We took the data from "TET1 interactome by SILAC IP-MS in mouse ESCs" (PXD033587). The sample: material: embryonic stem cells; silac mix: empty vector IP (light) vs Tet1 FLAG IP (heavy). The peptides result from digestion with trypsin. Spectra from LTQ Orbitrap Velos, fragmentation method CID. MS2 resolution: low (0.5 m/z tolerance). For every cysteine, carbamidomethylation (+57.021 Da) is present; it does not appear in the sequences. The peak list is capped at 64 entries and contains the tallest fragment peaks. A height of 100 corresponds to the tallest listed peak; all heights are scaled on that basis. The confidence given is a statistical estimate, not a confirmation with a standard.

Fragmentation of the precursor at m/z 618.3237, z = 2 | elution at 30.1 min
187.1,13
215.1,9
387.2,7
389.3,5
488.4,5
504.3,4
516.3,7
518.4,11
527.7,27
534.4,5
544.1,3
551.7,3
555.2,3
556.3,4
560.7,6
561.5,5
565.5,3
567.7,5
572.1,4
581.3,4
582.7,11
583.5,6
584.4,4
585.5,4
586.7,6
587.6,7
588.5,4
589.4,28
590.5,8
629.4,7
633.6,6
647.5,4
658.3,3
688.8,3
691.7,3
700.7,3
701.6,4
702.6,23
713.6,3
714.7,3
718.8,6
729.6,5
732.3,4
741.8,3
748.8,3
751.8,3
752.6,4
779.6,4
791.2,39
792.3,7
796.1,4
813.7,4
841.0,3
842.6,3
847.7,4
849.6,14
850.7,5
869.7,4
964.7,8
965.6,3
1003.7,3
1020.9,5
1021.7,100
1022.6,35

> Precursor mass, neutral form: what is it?
Mass (neutral) 1234.633 Da, computed as (m/z − 1.00728) × 2.

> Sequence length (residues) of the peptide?
A total of 11 residues.

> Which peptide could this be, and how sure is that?
TLGDFLAEYAK[+8.0142] (very high, 99%)

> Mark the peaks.
187.1 -> a2; 215.1 -> b2; 387.2 -> b4; 389.3 -> y3; 516.3 -> b5-H2O; 518.4 -> y4; 534.4 -> b5; 589.4 -> y5; 590.5 -> y5 M+1; 629.4 -> b6-H2O; 647.5 -> b6; 702.6 -> y6; 847.7 -> b8; 849.6 -> y7; 850.7 -> y7 M+1; 964.7 -> y8; 965.6 -> y8 M+1; 1003.7 -> y9-H2O; 1021.7 -> y9; 1022.6 -> y9 M+1

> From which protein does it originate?
Poly [ADP-ribose] polymerase (Parp1, Q921K2), residues 109 to 119.

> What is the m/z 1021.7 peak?
Identity of m/z 1021.7: y9 - the last 9 residues (GDFLAEYAK), charge 1+.

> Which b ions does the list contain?
b2, b4, b5, b6 and b8.